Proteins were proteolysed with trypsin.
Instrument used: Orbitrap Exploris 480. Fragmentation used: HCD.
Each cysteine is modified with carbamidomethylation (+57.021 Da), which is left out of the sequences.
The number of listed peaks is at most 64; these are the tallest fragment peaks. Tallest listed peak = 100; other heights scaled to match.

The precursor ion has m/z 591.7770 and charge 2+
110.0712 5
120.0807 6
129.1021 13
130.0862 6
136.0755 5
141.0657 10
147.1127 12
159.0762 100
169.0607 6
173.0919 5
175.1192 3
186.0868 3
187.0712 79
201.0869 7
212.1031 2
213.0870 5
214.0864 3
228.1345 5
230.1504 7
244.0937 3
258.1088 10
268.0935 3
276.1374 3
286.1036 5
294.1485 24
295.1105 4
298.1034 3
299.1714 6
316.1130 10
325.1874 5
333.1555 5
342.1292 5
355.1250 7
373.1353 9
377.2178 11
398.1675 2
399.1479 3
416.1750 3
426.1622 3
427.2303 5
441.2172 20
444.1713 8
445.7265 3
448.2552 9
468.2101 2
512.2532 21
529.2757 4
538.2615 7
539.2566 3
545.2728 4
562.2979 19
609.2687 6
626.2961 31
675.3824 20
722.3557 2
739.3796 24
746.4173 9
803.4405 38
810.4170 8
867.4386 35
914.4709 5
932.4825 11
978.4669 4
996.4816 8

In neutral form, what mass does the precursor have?
1181.539 Da [(m/z − 1.00728) × 2].

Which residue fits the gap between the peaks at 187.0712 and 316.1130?
They sit 129.0418 apart, and that matches glutamate (E) (residue mass 129.0426).

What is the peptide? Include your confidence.
DAEGALNAFM(+15.99)K
Certainty: near certain
Alternatives: none

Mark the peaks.
120.0807 imm F | 129.1021 y1-H2O | 130.0862 y1-NH3 | 147.1127 y1 | 159.0762 a2 | 169.0607 b2-H2O | 173.0919 internal AE-CO | 186.0868 internal NA | 187.0712 b2 | 201.0869 internal AE | 228.1345 internal LN | 230.1504 y2-CH4SO | 258.1088 internal AEG | 276.1374 y2-H2O | 294.1485 y2 | 295.1105 internal FM(+15.99) | 298.1034 b3-H2O | 299.1714 internal ALN | 316.1130 b3 | 333.1555 internal NAF | 355.1250 b4-H2O | 373.1353 b4 | 377.2178 y3-CH4SO | 416.1750 a5 | 426.1622 b5-H2O | 441.2172 y3 | 444.1713 b5 | 448.2552 y4-CH4SO | 512.2532 y4 | 562.2979 y5-CH4SO | 609.2687 y5-NH3 | 626.2961 y5 | 675.3824 y6-CH4SO | 722.3557 y6-NH3 | 739.3796 y6 | 746.4173 y7-CH4SO | 803.4405 y8-CH4SO | 810.4170 y7 | 867.4386 y8 | 932.4825 y9-CH4SO | 978.4669 y9-H2O | 996.4816 y9

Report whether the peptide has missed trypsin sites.
There are none.

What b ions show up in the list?
b2, b3, b4 and b5.